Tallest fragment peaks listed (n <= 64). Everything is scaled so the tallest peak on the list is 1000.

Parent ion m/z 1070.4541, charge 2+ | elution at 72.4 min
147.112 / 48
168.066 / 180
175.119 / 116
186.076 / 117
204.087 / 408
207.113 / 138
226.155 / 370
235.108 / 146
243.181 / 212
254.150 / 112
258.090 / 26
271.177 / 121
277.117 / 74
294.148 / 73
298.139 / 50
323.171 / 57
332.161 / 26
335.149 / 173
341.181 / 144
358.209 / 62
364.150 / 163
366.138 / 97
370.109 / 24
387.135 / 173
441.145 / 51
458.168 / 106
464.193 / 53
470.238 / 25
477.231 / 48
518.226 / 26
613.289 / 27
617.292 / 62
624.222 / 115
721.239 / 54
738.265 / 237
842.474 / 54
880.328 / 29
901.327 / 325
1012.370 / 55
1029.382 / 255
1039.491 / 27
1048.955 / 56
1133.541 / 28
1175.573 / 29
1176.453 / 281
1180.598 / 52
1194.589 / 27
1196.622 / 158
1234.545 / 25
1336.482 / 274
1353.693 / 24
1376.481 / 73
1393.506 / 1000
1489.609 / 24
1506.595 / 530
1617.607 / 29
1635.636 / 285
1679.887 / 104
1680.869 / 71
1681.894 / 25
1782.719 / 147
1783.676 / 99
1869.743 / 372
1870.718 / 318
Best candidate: K[Carbamyl]VSFELGC[Carbamidomethyl]FQYNC[Carbamidomethyl]EC[Carbamidomethyl]R
Confidence: 80%
Next best: [Carbamyl]-KVSFELGC[Carbamidomethyl]FQYNC[Carbamidomethyl]EC[Carbamidomethyl]R 10%
The site of the modification is ambiguous.
Organism: Dreissena polymorpha
Measured neutral mass: 2138.894 Da
What each peak is (top candidate):
147.112 / 48 = unassigned
168.066 / 180 = unassigned
175.119 / 116 = y1
186.076 / 117 = unassigned
204.087 / 408 = unassigned
207.113 / 138 = internal SF-CO
226.155 / 370 = unassigned
235.108 / 146 = internal SF
243.181 / 212 = a2
254.150 / 112 = b2-NH3
258.090 / 26 = unassigned
271.177 / 121 = b2
277.117 / 74 = internal FE
294.148 / 73 = unassigned
298.139 / 50 = unassigned
323.171 / 57 = unassigned
332.161 / 26 = unassigned
335.149 / 173 = y2
341.181 / 144 = b3-NH3
358.209 / 62 = b3
364.150 / 163 = internal SFE
366.138 / 97 = unassigned
370.109 / 24 = unassigned
387.135 / 173 = unassigned
441.145 / 51 = unassigned
458.168 / 106 = unassigned
464.193 / 53 = y3
470.238 / 25 = unassigned
477.231 / 48 = internal SFEL
518.226 / 26 = unassigned
613.289 / 27 = unassigned
617.292 / 62 = b5-NH3
624.222 / 115 = y4
721.239 / 54 = y5-NH3
738.265 / 237 = y5
842.474 / 54 = unassigned
880.328 / 29 = unassigned
901.327 / 325 = y6
1012.370 / 55 = y7-NH3
1029.382 / 255 = y7
1039.491 / 27 = unassigned
1048.955 / 56 = unassigned
1133.541 / 28 = unassigned
1175.573 / 29 = unassigned
1176.453 / 281 = y8
1180.598 / 52 = unassigned
1194.589 / 27 = unassigned
1196.622 / 158 = unassigned
1234.545 / 25 = unassigned
1336.482 / 274 = y9
1353.693 / 24 = unassigned
1376.481 / 73 = y10-NH3
1393.506 / 1000 = y10
1489.609 / 24 = unassigned
1506.595 / 530 = y11
1617.607 / 29 = y12-H2O
1635.636 / 285 = y12
1679.887 / 104 = unassigned
1680.869 / 71 = unassigned
1681.894 / 25 = unassigned
1782.719 / 147 = y13
1783.676 / 99 = unassigned
1869.743 / 372 = y14
1870.718 / 318 = unassigned

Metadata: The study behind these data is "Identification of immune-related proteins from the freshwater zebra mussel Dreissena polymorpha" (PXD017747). The sample analysed here came from Dreissena polymorpha. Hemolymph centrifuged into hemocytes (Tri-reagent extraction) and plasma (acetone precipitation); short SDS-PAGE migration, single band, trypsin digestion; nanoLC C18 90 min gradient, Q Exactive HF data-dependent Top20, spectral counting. Protease used: trypsin. Instrument | Q Exactive HF.